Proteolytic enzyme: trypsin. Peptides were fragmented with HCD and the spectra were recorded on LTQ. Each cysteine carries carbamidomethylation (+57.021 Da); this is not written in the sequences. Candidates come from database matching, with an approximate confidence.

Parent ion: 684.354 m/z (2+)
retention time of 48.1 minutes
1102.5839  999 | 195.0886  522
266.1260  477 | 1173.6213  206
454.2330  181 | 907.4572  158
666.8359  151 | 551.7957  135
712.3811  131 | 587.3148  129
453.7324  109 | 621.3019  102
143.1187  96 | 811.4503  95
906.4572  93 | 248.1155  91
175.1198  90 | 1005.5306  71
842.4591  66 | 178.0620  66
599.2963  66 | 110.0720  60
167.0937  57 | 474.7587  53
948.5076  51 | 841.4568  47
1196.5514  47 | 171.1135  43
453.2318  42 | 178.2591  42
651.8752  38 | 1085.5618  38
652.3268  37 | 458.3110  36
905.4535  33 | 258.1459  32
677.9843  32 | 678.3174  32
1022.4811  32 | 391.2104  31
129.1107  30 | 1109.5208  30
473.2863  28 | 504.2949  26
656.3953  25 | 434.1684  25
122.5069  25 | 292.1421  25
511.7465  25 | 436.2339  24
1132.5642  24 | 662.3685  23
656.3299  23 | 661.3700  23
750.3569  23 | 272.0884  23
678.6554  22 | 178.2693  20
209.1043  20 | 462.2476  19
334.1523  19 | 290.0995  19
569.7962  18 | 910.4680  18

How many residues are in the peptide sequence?
Length: 12 residues.

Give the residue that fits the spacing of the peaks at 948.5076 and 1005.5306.
The separation is 57.0230, consistent with glycine (G) at residue mass 57.0215.

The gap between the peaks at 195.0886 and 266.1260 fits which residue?
Delta = 71.0374; match: alanine (A) (residue mass 71.0371).

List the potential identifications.
1. GHAPGHVIYFNR 0.99

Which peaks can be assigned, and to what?
mz,ion
110.0720,immonium H
167.0937,a2
175.1198,y1
195.0886,b2
209.1043,int. HA
248.1155,b3-H2O
266.1260,b3
292.1421,int. PGH
391.2104,int. PGHV
436.2339,y3
474.7587,y7^2
504.2949,int. PGHVI
551.7957,y9^2
587.3148,y10^2
599.2963,y4
656.3299,b7
712.3811,y5
811.4503,y6
948.5076,y7
1005.5306,y8
1085.5618,y9-NH3
1102.5839,y9
1173.6213,y10

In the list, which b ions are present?
b2, b3 and b7.

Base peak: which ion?
The ion observed at m/z 1102.5839 is y9. It represents the last 9 residues (PGHVIYFNR), charge 1+.

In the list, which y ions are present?
y1, y3, y4, y5, y6, y7, y8, y9 and y10.